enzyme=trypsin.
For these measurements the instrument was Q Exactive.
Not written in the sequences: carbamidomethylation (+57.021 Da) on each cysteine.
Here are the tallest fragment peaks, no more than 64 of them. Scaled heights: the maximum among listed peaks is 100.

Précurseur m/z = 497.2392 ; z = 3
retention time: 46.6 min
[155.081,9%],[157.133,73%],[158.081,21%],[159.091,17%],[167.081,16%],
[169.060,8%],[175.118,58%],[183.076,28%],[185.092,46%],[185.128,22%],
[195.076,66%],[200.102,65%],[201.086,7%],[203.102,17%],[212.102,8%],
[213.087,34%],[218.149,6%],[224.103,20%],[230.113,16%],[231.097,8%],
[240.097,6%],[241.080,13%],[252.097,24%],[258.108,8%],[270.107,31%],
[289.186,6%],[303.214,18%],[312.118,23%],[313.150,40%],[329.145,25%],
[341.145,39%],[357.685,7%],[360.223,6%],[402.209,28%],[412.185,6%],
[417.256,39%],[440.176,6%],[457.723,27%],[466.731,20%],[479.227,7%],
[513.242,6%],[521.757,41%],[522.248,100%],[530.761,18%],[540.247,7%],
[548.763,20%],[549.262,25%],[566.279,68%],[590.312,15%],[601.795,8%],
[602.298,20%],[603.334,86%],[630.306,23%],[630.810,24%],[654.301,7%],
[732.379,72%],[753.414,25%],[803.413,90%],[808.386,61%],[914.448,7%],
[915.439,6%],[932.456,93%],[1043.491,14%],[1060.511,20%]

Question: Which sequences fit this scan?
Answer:
* ETGAAQEAEWNKR (confidence 99%)

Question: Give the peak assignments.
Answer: 159.091 immonium W; 175.118 y1+; 183.076 EA-H2O internal; 200.102 AQ internal; 201.086 EA internal; 203.102 a2+; 212.102 TGA-H2O internal; 213.087 b2-H2O+; 230.113 TGA internal; 231.097 b2+; 240.097 QE-H2O internal; 258.108 QE internal; 270.107 b3-H2O+; 303.214 y2+; 329.145 AQE internal; 341.145 b4-H2O+; 357.685 y5-H2O++; 402.209 y6++; 412.185 b5-H2O+; 417.256 y3+; 457.723 y7-H2O++; 466.731 y7++; 521.757 y8-H2O++; 522.248 y8-NH3++; 530.761 y8++; 566.279 y9++; 601.795 y10++; 603.334 y4+; 630.306 y11++; 630.810 y11++ iso1; 732.379 y5+; 803.413 y6+; 914.448 y7-H2O+; 915.439 y7-NH3+; 932.456 y7+; 1043.491 y8-NH3+; 1060.511 y8+

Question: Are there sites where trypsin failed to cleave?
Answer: It contains 1, located after K12.

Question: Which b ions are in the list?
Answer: b2.

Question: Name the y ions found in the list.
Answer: y1, y2, y3, y4, y5, y6, y7, y8, y9, y10 and y11.

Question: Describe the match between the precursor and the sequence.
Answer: Theoretical m/z = 497.2392, thus error = 0.0 ppm.